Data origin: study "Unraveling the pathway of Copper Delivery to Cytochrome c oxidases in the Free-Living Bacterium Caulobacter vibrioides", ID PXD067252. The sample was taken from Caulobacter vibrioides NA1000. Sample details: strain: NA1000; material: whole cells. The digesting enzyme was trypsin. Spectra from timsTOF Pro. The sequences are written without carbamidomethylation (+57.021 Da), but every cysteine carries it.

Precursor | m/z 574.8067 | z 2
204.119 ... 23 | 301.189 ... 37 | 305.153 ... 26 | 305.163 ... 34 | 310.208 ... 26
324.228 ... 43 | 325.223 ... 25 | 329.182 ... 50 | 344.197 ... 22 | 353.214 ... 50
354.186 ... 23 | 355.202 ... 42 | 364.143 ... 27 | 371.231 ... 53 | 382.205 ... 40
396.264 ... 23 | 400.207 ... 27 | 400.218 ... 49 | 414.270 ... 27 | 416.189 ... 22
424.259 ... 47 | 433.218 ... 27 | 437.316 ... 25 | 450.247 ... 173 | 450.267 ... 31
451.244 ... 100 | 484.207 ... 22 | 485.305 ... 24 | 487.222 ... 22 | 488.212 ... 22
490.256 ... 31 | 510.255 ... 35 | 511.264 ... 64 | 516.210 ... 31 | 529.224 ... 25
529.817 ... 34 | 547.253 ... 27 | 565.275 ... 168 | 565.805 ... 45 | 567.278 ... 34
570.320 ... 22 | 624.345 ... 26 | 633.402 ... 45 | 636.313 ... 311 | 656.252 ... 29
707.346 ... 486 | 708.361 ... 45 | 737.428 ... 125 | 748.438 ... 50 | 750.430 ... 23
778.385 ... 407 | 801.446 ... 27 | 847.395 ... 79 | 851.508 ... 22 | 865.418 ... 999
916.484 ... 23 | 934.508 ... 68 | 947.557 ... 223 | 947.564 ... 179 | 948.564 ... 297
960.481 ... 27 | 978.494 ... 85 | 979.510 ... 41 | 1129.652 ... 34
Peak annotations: {"y8": 865.418, "y6": 707.346, "y7": 778.385, "y5": 636.313, "y3": 450.247, "y4": 565.275, "y9": 978.494, "b4": 371.231, "b4-H2O": 353.214, "b5-H2O": 424.259, "precursor-H2O++": 565.805, "y2-NH3": 305.163, "y8++": 433.218, "y9-H2O": 960.481}
Ranked matches:
- GLISAAADQFR, 99%
Elemental formula: C50H81N15O16 | Calculated monoisotopic mass: 1147.5986 Da | Mass error: +0.2 ppm | Explained intensity: 55% | Cleavages seen: 7 of 10 | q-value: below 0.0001 | Source protein: Polar localization protein TipN (tipN, A0A0H3C899) | Species: Caulobacter vibrioides | Neutral mass: 1147.599 Da | Stretches of unproven order: G1-L2, Q9-R11